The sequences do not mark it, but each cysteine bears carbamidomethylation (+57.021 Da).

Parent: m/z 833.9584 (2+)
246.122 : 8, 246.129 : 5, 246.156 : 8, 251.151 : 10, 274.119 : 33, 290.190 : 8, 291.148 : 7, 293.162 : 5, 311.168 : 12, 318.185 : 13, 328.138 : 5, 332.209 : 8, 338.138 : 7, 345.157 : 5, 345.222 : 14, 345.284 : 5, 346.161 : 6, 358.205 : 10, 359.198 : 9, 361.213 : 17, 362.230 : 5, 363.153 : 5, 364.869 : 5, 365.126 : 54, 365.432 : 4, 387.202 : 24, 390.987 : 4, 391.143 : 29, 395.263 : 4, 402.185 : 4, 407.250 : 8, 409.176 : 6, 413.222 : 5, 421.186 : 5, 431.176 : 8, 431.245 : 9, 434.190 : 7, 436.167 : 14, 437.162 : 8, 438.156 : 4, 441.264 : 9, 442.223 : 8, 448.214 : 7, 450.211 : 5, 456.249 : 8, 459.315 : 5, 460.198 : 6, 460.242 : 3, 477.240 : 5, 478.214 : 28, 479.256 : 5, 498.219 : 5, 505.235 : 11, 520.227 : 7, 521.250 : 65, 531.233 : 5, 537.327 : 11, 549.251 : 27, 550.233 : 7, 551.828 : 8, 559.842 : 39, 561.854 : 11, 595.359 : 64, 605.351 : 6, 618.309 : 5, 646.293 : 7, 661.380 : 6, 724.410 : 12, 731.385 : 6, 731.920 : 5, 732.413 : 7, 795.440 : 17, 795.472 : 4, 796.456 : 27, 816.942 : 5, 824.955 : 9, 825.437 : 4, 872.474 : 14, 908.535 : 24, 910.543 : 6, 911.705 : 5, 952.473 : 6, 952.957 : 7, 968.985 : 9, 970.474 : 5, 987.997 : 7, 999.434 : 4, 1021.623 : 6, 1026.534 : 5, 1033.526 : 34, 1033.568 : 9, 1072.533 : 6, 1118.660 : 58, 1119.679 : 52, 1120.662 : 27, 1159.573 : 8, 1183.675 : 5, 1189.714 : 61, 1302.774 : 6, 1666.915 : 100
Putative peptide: GFCLAPLLAEHLVAR
Certainty: confident, 99%
Other possibilities: none in contention
Chemical formula: C76H123N21O19S; Theoretical neutral mass: 1665.9025 Da; Precursor error: -0.1 ppm; Share of listed intensity explained: 46%; Backbone bonds with an ion: 11 of 14; Species: Caulobacter vibrioides; Order not fixed by the main ion series: G1-F2, H11-L12, A14-R15
Fragment ions: 246.156 -> y2; 345.157 -> internal CLA; 345.222 -> y3; 365.126 -> b3; 395.263 -> internal LAPL; 460.198 -> b4-H2O; 478.214 -> b4; 531.233 -> b5-H2O; 549.251 -> b5; 559.842 -> y10++; 595.359 -> y5; 618.309 -> a6; 646.293 -> b6; 724.410 -> y6; 731.920 -> y13++; 795.440 -> y7; 796.456 -> y14-H2O++; 824.955 -> precursor-H2O++; 825.437 -> precursor-NH3++; 872.474 -> b8; 908.535 -> y8; 1021.623 -> y9; 1072.533 -> b10; 1118.660 -> y10; 1189.714 -> y11; 1302.774 -> y12; 1666.915 -> precursor

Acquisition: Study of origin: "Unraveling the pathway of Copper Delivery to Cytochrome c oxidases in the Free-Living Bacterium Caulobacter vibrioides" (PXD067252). Organism of origin: Caulobacter vibrioides NA1000. Sample conditions: strain: NA1000; material: whole cells. Proteolysis: trypsin. Spectrometer: timsTOF Pro.